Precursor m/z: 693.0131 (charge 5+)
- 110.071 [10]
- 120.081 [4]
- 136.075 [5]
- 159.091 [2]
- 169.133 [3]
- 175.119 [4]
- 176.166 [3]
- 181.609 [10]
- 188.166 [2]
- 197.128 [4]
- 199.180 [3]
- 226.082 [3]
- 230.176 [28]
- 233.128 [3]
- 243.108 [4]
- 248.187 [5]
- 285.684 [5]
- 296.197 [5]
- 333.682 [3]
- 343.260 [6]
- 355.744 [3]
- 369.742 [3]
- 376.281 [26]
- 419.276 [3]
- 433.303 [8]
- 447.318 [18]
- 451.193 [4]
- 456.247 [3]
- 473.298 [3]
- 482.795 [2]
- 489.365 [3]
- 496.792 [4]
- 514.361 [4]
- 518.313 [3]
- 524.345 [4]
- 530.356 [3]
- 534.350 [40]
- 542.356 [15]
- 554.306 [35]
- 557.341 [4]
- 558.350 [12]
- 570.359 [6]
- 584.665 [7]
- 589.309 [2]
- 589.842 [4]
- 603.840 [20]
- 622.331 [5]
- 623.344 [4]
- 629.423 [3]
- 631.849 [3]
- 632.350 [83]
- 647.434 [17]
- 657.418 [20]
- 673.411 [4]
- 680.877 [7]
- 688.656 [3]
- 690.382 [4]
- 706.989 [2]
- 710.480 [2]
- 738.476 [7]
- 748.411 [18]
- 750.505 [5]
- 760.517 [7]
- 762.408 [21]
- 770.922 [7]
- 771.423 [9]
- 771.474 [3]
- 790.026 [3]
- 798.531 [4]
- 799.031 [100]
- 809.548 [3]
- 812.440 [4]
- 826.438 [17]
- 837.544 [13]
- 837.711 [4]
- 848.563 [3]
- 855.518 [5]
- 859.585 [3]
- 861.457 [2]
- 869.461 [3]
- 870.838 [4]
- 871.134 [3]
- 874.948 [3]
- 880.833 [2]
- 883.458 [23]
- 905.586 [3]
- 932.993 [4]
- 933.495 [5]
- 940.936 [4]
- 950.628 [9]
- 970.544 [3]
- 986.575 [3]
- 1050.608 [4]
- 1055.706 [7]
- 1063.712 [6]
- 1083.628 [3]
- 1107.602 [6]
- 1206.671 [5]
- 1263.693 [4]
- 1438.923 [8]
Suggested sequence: (tmt)-ISQVPTHDVGPYQNVPSK(tmt)PVVILSAK(tmt)
Confidence in the match: 0.99
Modified residues: a TMT 6/10/11-plex tag on the N-terminus, a TMT 6/10/11-plex tag on K18 and a TMT 6/10/11-plex tag on K26 | Elemental formula: C150[13C]12H265N36[15N]3O43 | Matched intensity: 70% | Observed mass: 3460.029 Da
Fragment ions:
- 799.031: y11^2
- 632.350: b10^2
- 534.350: y3
- 554.306: b8^2
- 376.281: y1
- 883.458: b14^2
- 762.408: b12^2
- 657.418: b4
- 603.840: b9^2
- 447.318: y2
- 826.438: b13^2
- 647.434: y4
- 542.356: int(PSK(tmt))
- 837.544: int(PSK(tmt)PVV)
- 558.350: b3
- 110.071: immonium H
- 680.877: b11^2
- 1055.706: y8
- 760.517: y5
- 738.476: int(PSK(tmt)PV)
- 1107.602: b8
- 343.260: b1
- 136.075: immonium Y
- 1206.671: b9
- 296.197: int(PVV)
- 933.495: b15^2+i
- 750.505: y10^2
- 855.518: b6
- 197.128: int(VP)
- 932.993: b15^2
- 243.108: int(QN)
- 524.345: int(PSK(tmt)-H2O)
- 451.193: int(PTHD)
- 496.792: b7^2
- 623.344: b10-H2O^2
- 1263.693: b10
- 790.026: y11-H2O^2
- 905.586: y13^2
- 169.133: int(VP-CO)
- 874.948: b14-NH3^2
- 859.585: y6
- 629.423: y4-H2O
- 530.356: a3
- 848.563: y12^2
- 706.989: y9^2

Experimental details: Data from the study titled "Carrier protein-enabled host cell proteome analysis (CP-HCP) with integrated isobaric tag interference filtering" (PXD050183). Organism(s): Escherichia coli. The sample: strain: DH5-alpha; material: cell lysate digest; medium: LB broth. Digested with trypsin. The peptide ions were fragmented by HCD; the mass spectrometer was Orbitrap Fusion.